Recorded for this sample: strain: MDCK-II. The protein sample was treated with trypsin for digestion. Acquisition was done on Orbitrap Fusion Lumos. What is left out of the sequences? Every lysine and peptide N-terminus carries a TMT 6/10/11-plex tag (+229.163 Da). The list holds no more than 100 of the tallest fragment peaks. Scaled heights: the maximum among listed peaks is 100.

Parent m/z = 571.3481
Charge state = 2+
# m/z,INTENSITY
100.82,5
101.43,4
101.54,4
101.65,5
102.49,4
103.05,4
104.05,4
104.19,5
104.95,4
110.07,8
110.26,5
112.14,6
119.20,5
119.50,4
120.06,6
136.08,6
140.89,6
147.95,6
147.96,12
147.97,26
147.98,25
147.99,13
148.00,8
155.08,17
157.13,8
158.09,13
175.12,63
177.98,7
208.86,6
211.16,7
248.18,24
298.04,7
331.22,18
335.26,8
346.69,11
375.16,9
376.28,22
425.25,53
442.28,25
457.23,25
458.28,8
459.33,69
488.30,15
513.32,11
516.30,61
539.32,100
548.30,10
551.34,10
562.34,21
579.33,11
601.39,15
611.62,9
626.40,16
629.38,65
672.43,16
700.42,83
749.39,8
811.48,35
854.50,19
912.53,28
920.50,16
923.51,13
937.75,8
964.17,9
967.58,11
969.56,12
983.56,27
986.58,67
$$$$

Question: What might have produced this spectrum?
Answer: TGQLAPGIR, 99%

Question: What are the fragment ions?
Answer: 175.12 is y(1); 442.28 is y(4); 513.32 is y(5); 626.40 is y(6); 811.48 is y(8); 331.22 is b(1); 516.30 is b(3); 629.38 is b(4); 700.42 is b(5); 854.50 is b(7); 967.58 is b(8); 158.09 is y(1)-NH3; 425.25 is y(4)-NH3; 488.30 is a(3); 601.39 is a(4); 672.43 is a(5); 562.34 is precursor-H2O++

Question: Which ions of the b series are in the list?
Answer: b1, b3, b4, b5, b7 and b8.